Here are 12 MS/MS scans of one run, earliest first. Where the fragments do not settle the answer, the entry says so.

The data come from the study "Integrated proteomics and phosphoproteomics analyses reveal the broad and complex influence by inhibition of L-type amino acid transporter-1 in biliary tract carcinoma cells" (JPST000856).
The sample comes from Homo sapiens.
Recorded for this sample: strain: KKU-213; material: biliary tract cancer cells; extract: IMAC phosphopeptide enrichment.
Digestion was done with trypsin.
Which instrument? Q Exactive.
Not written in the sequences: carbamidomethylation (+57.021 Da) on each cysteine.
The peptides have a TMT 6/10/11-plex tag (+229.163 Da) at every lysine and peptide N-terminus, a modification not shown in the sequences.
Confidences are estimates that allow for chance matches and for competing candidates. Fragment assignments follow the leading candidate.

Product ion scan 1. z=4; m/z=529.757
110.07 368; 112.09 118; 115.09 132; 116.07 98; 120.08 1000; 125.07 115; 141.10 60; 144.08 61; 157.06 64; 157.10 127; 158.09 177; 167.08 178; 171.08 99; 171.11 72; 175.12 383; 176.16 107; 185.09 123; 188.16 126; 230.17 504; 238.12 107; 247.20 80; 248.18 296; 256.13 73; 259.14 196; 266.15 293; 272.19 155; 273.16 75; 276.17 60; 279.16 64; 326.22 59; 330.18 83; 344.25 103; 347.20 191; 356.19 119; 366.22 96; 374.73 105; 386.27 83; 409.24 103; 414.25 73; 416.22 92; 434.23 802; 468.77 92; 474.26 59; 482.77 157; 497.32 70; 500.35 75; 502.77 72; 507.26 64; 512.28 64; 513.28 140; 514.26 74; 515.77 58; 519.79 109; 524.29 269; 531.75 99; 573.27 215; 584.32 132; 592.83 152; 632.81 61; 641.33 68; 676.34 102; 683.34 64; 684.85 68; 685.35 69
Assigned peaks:
- immonium H, 110.07
- immonium R-NH3, 112.09
- immonium F, 120.08
- internal PS-CO, 157.10
- y1-NH3, 158.09
- internal PS-H2O, 167.08
- y1, 175.12
- internal PS, 185.09
- tag ion, 230.17
- internal PSA-H2O, 238.12
- internal PSA, 256.13
- y2-NH3, 259.14
- y5++, 266.15
- y2, 276.17
- y3-NH3, 330.18
- y3, 347.20
- b4-H3PO4++, 374.73
- b1, 386.27
- y4-H2O, 416.22
- y4, 434.23
- b6-H3PO4++, 482.77
- y5-H2O, 513.28
- y5-NH3, 514.26
- b6++, 531.75
- b7-H2O++, 573.27
Call: RRHS[Phospho]SETFSSTPSATR, 90%; else RRHSS[Phospho]ETFSSTPSATR, 5%
The peaks do not settle the modification site.
Calculated mass: 2115.0061 Da
Protein: Insulin receptor substrate 1 (IRS1, P35568)
Residues: 1097-1112
Order taken from the database: R2-E6, T7-T11

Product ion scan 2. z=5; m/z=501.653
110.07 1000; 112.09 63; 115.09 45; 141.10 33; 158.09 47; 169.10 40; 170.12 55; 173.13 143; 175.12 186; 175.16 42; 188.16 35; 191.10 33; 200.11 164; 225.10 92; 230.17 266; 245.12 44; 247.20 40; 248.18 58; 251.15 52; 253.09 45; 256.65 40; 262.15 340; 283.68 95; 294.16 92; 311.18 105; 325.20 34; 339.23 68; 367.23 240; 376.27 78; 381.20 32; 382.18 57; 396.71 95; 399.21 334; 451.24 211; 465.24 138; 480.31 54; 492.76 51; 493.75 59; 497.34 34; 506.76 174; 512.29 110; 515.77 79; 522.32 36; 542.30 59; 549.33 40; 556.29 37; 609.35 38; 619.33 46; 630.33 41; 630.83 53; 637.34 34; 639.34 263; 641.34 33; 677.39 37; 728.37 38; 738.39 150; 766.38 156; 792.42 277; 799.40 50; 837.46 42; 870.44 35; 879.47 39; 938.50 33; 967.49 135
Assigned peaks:
- immonium H, 110.07
- immonium R-NH3, 112.09
- internal PA-CO, 141.10
- y1-NH3, 158.09
- internal PA, 169.10
- y1, 175.12
- y3-H2O++, 191.10
- y3++, 200.11
- internal HS, 225.10
- tag ion, 230.17
- y2-NH3, 245.12
- internal LH, 251.15
- internal DH, 253.09
- y4++, 256.65
- y2, 262.15
- internal PGR, 311.18
- a1, 339.23
- b1, 367.23
- y3-H2O, 381.20
- y3-NH3, 382.18
- b5-H3PO4++, 396.71
- y3, 399.21
- b6-H3PO4++, 465.24
- b2, 480.31
- y4, 512.29
- b7-H3PO4++, 515.77
- b3-H3PO4, 549.33
- y12-H2O++, 630.33
- y12-NH3++, 630.83
- y12++, 639.34
- y5, 641.34
- b4-H3PO4, 677.39
- y6, 728.37
- b5-H3PO4, 792.42
- y7, 799.40
- y8, 870.44
- y9, 967.49
Call: HLS[Phospho]QDHTVPGRPAASELHSR, 98%
Calculated mass: 2503.2284 Da
Protein: Histone-lysine N-methyltransferase, H3 lysine-79 specific (DOT1L, Q8TEK3)
Residues: 784-803
Order taken from the database: S3-V8, P9-R11

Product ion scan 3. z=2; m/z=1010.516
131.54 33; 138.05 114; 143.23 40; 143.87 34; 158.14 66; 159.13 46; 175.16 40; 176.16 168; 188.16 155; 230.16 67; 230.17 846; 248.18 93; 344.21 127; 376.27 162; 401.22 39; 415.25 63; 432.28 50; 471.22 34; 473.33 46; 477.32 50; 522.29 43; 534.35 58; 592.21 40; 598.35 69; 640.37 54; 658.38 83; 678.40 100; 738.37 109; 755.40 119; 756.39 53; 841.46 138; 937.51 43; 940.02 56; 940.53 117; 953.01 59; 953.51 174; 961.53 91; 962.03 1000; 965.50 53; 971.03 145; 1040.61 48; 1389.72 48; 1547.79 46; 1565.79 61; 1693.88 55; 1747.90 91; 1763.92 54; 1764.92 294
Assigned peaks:
- tag ion, 230.17
- b1, 344.21
- y1, 376.27
- b2, 415.25
- y2, 477.32
- y3, 534.35
- b4-H3PO4, 640.37
- y5, 678.40
- b5-H3PO4, 755.40
- y6, 841.46
- y7, 940.53
- parent-H3PO4++, 961.53
Call: NAS[Phospho]RDQVVYGSGTK, 99%
Calculated mass: 2019.0192 Da
Protein: Voltage-gated chloride channel TMC4 (TMC4, Q7Z404)
Residues: 107-120
Order taken from the database: S3-V7, G10-S11

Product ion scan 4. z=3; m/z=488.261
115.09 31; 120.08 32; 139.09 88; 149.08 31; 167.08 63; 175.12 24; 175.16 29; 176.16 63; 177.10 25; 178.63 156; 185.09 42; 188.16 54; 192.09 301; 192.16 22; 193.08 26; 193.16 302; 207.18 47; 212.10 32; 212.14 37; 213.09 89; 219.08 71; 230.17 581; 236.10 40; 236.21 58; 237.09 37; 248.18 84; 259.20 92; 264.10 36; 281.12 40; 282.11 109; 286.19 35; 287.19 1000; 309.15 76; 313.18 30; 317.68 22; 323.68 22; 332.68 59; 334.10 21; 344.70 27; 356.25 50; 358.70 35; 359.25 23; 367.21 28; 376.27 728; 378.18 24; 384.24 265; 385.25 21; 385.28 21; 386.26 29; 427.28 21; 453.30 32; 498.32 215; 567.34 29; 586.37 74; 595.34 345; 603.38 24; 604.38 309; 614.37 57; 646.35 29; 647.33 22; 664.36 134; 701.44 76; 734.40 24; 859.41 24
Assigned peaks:
- internal PD-CO, 185.09
- internal PN, 212.10
- internal PD, 213.09
- tag ion, 230.17
- a1, 259.20
- b1, 287.19
- internal PPN, 309.15
- a2, 356.25
- y1-NH3, 359.25
- y1, 376.27
- b2, 384.24
- a3, 453.30
- a4, 567.34
- y3-H2O, 586.37
- b4, 595.34
- y3, 604.38
- b5-H3PO4, 664.36
- y4, 701.44
Call: GPPNS[Phospho]PDLK, 99%
Calculated mass: 1461.7634 Da
Protein: Rho guanine nucleotide exchange factor 18 (ARHGEF18, Q6ZSZ5)
Residues: 944-952
Order taken from the database: P3-N4, D7-L8

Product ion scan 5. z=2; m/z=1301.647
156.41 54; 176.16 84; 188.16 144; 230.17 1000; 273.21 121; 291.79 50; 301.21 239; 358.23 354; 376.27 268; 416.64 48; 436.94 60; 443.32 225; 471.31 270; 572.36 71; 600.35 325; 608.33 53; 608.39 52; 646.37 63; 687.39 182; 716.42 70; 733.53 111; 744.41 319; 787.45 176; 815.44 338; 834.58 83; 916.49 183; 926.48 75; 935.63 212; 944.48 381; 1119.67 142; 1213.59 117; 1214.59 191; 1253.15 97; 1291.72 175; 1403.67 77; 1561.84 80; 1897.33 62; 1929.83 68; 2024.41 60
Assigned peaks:
- tag ion, 230.17
- a1, 273.21
- b1, 301.21
- b2, 358.23
- y1, 376.27
- a3, 443.32
- b3, 471.31
- a4, 572.36
- b4, 600.35
- b5, 687.39
- a6, 716.42
- y2, 733.53
- b6, 744.41
- a7, 787.45
- b7, 815.44
- y3, 834.58
- a8, 916.49
- b8-H2O, 926.48
- y4, 935.63
- b8, 944.48
- y6-H3PO4, 1119.67
- b11, 1213.59
- y8-H3PO4, 1291.72
Call: AGLESGAEPGDGDS[Phospho]DTTKK, 98%
Calculated mass: 2601.2780 Da
Protein: H/ACA ribonucleoprotein complex subunit DKC1 (DKC1, O60832)
Residues: 481-499
Order taken from the database: P9-D11, G12-D15

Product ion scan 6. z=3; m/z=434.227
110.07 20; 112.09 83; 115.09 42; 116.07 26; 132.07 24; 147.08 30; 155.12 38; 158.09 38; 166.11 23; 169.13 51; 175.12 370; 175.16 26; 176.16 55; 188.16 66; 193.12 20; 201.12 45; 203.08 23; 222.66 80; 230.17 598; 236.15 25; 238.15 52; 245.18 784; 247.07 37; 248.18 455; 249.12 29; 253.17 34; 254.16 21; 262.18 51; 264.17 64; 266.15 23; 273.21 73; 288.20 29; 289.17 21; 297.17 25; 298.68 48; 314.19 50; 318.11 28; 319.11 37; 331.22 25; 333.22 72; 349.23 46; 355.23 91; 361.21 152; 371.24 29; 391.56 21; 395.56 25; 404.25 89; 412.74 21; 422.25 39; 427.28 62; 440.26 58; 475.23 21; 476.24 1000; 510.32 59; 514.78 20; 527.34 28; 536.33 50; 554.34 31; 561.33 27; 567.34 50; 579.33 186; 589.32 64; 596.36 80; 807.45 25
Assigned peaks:
- immonium R-NH3, 112.09
- y1-NH3, 158.09
- y2++, 166.11
- y1, 175.12
- y3++, 222.66
- tag ion, 230.17
- y4-H3PO4++, 264.17
- y2-NH3, 314.19
- y2, 331.22
- a1, 333.22
- b1, 361.21
- y3-NH3, 427.28
- b2, 476.24
- y4-H3PO4, 527.34
- a3, 561.33
- b3, 589.32
Call: MDIST[Phospho]LRR, 90%; else MDIS[Phospho]TLRR, 10%
The peaks do not settle the modification site.
Calculated mass: 1299.6573 Da
Protein: SH3 and PX domain-containing protein 2A (SH3PXD2A, Q5TCZ1)
Residues: 773-780
Order taken from the database: S4-T5

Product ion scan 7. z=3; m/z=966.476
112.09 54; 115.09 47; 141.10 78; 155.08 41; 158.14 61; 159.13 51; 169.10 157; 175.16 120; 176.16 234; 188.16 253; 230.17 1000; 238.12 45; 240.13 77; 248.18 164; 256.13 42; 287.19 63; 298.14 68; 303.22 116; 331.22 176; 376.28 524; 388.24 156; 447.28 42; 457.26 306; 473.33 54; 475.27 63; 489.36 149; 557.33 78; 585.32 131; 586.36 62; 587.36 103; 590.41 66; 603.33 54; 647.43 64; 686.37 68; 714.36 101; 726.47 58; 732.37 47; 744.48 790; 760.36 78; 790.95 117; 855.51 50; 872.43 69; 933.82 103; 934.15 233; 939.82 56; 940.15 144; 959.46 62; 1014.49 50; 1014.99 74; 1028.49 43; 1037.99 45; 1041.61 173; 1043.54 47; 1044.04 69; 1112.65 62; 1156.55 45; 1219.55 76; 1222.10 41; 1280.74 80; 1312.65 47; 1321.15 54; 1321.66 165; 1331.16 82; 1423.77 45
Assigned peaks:
- immonium R-NH3, 112.09
- internal PA-CO, 141.10
- internal PG, 155.08
- internal PA, 169.10
- tag ion, 230.17
- internal PGT-H2O, 238.12
- internal PAA, 240.13
- internal PGT, 256.13
- y3-NH3++, 287.19
- internal PAE, 298.14
- a1, 303.22
- b1, 331.22
- y1, 376.28
- b2, 388.24
- a3, 447.28
- b3-H2O, 457.26
- b3, 475.27
- y2, 489.36
- b4-H2O, 585.32
- y3, 590.41
- b4, 603.33
- y4, 647.43
- b5-H2O, 714.36
- y5-H2O, 726.47
- b5, 732.37
- y5, 744.48
- b13-H3PO4++, 760.36
- y14++, 790.95
- y6-H2O, 855.51
- b7-H3PO4, 872.43
- parent-H3PO4+++, 933.82
- parent-H3PO4+++ M+1, 934.15
- b8-H3PO4, 959.46
- b19-H3PO4++, 1028.49
- y8, 1041.61
- y9, 1112.65
- b10-H3PO4, 1219.55
- y11, 1280.74
Call: TGSQEGT[Phospho]SMEGSRPAAPAEPGTLK, 70%; else TGSQEGTS[Phospho]MEGSRPAAPAEPGTLK, 30%
The peaks do not settle the modification site.
Protein: Protein HID1 (HID1, Q8IV36)
Residues: 591-614

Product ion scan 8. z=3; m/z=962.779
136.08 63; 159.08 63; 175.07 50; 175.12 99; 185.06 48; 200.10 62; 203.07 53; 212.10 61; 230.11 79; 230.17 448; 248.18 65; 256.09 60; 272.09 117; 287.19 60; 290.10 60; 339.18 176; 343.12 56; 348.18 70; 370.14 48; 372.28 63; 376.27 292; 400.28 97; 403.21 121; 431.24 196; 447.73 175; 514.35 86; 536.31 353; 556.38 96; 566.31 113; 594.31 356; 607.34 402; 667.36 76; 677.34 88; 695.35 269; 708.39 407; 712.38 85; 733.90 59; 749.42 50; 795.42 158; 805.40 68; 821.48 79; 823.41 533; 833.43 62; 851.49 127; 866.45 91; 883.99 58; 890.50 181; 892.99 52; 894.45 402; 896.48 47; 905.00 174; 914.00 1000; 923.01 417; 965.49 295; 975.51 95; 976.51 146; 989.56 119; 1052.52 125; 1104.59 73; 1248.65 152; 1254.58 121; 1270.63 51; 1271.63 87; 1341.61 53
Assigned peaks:
- immonium Y, 136.08
- internal AS, 159.08
- internal SS, 175.07
- internal SD-H2O, 185.06
- internal QA, 200.10
- internal SD, 203.07
- internal TQ-H2O, 212.10
- internal TQ, 230.11
- tag ion, 230.17
- internal SSD-H2O, 272.09
- b1, 287.19
- internal SSD, 290.10
- y1, 376.27
- b3, 431.24
- y2, 536.31
- a4, 566.31
- b4, 594.31
- y3, 607.34
- a5, 667.36
- b5-H2O, 677.34
- b5, 695.35
- y4, 708.39
- a6, 795.42
- b6-H2O, 805.40
- y5, 821.48
- b6, 823.41
- a7, 866.45
- y6-H3PO4, 890.50
- b7, 894.45
- b8, 965.49
- y7-H3PO4, 989.56
- b9, 1052.52
- y8-H3PO4, 1104.59
- y10-H3PO4, 1248.65
- b11, 1254.58
- b12, 1341.61
Call: GGSYTQAASSDSAQGSDVS[Phospho]LTACK, 99%
Calculated mass: 2885.3156 Da
Protein: HLA class I histocompatibility antigen, A alpha chain (HLA-A, P04439)
Residues: 341-364
Order taken from the database: G2-S3, S10-D11, A13-S19

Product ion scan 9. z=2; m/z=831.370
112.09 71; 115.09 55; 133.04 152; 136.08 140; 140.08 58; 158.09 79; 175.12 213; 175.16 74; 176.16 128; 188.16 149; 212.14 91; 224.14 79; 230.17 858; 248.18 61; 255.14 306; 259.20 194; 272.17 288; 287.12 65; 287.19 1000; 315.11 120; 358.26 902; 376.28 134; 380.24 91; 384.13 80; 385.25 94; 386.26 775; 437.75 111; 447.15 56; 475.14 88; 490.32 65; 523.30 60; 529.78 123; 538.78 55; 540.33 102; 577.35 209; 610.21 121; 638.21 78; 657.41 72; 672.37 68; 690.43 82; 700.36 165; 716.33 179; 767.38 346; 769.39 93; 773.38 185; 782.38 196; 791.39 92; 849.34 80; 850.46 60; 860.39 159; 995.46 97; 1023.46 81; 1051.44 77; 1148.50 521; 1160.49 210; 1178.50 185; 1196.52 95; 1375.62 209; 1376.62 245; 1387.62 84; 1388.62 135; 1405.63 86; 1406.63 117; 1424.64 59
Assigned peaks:
- immonium R-NH3, 112.09
- immonium C(cam), 133.04
- immonium Y, 136.08
- y1-NH3, 158.09
- y1, 175.12
- tag ion, 230.17
- y2-NH3, 255.14
- a1, 259.20
- y2, 272.17
- b1, 287.19
- internal PGC, 315.11
- a2, 358.26
- y3, 385.25
- b2, 386.26
- internal PGCC, 475.14
- b4, 540.33
- internal PGCCY, 638.21
- a5, 672.37
- b5, 700.36
- parent-H3PO4++, 782.38
- b6, 860.39
- a7, 995.46
- b7, 1023.46
- y10-H3PO4, 1178.50
Call: GVPGCCYSS[Phospho]LPR, 60%; else GVPGCCYS[Phospho]SLPR, 40%
The peaks do not settle the modification site.
Protein: Insulin receptor substrate 2 (IRS2, Q9Y4H2)
Residues: 797-808

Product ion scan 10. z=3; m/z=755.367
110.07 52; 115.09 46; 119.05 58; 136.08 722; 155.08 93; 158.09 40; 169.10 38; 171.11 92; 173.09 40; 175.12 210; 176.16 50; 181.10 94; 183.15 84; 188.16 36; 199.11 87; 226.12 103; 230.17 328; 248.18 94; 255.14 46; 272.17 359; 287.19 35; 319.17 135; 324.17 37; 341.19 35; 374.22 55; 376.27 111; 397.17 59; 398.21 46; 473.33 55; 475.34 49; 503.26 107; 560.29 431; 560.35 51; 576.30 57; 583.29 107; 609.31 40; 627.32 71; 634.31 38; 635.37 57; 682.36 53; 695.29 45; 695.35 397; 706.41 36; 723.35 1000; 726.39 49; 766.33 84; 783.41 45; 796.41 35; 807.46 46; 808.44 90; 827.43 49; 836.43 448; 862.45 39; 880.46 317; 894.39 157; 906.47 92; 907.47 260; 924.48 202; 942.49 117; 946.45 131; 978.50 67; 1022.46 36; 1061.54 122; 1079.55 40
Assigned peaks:
- immonium Y, 136.08
- internal AT-H2O, 155.08
- y1-NH3, 158.09
- internal PT-CO, 171.11
- internal AT, 173.09
- y1, 175.12
- internal PT-H2O, 181.10
- internal PT, 199.11
- tag ion, 230.17
- y2-NH3, 255.14
- y2, 272.17
- b1, 287.19
- y3-H3PO4, 341.19
- b2, 374.22
- b3, 503.26
- b4, 560.29
- y6-H3PO4, 627.32
- a5, 695.35
- b5, 723.35
- y7-H3PO4, 726.39
- a6, 808.44
- y8-H3PO4, 827.43
- b6, 836.43
- b7, 907.47
- y9-H3PO4, 924.48
- b8, 978.50
- y9, 1022.46
- b9-H2O, 1061.54
- b9, 1079.55
Call: GSEGYLAATYPTVGQTS[Phospho]PR, 95%
Calculated mass: 2263.0725 Da
Protein: Neurofibromin (NF1, P21359)
Residues: 2499-2517
Order taken from the database: P11-S17

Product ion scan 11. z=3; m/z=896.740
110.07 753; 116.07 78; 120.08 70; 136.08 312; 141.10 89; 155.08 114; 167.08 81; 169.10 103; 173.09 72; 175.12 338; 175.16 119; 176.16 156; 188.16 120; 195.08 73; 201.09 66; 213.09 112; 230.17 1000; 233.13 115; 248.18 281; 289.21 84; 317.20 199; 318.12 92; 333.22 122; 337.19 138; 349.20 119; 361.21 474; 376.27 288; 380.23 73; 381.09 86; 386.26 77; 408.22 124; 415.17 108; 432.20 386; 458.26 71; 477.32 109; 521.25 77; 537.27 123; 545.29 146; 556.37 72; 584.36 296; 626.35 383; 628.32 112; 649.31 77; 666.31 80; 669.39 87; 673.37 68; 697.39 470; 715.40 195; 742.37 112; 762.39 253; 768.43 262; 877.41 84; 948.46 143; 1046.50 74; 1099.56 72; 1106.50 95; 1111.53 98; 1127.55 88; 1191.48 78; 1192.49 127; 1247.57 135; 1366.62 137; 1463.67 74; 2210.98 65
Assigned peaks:
- immonium Y, 136.08
- y1, 175.12
- tag ion, 230.17
- y2-NH3, 318.12
- a1, 333.22
- internal PPAA, 337.19
- b1, 361.21
- internal PPAAA, 408.22
- y3-NH3, 415.17
- y3, 432.20
- b2, 458.26
- internal PPAAAE, 537.27
- y4, 545.29
- b4, 626.35
- y5-H3PO4, 628.32
- a5, 669.39
- b5, 697.39
- y6-H3PO4, 742.37
- b6, 768.43
- a9, 1099.56
- y9-H3PO4, 1106.50
- b9, 1127.55
- y11-H3PO4, 1366.62
- y12-H3PO4, 1463.67
Call: MPPAAAEETPPYSNYNT[Phospho]LPCR, 98%
Calculated mass: 2687.1964 Da
Protein: Rho guanine nucleotide exchange factor TIAM1 (TIAM1, Q13009)
Residues: 272-292
Order taken from the database: P3-A4, E7-T9, P10-T17, P19-C20

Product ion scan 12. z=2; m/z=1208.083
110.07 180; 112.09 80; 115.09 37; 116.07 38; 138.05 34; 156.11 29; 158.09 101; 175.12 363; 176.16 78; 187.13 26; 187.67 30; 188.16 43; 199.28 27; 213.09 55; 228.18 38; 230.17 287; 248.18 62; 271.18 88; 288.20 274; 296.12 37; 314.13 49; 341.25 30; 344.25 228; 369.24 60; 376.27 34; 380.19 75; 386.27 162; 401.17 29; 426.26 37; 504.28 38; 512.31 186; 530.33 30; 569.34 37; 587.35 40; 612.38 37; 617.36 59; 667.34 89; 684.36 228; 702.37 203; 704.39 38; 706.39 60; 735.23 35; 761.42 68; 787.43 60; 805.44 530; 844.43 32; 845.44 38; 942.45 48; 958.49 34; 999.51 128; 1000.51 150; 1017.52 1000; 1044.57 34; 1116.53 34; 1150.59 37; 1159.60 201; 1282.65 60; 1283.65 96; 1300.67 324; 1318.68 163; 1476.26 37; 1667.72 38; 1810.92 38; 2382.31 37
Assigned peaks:
- immonium R-NH3, 112.09
- y1-NH3, 158.09
- y1, 175.12
- internal DP, 213.09
- tag ion, 230.17
- y2-NH3, 271.18
- y2, 288.20
- internal PDT-H2O, 296.12
- internal PDT, 314.13
- b1, 386.27
- internal PDTS, 401.17
- b2-NH3, 426.26
- y4, 504.28
- b3-H2O, 512.31
- b3, 530.33
- b4-H2O, 569.34
- b4, 587.35
- y5, 617.36
- b5-H2O, 684.36
- b5, 702.37
- y6, 704.39
- y7-H2O, 787.43
- y7, 805.44
- y9-H2O, 999.51
- y9-H2O M+1, 1000.51
- y9, 1017.52
- b11-H3PO4, 1300.67
Call: RGSGDTS[Phospho]SLIDPDTSLSELR, 40%; else RGSGDTSS[Phospho]LIDPDTSLSELR, 30%; else RGSGDT[Phospho]SSLIDPDTSLSELR, 25%
The peaks do not settle the modification site.
Protein: Leucine-rich repeat flightless-interacting protein 2 (LRRFIP2, Q9Y608)
Residues: 326-345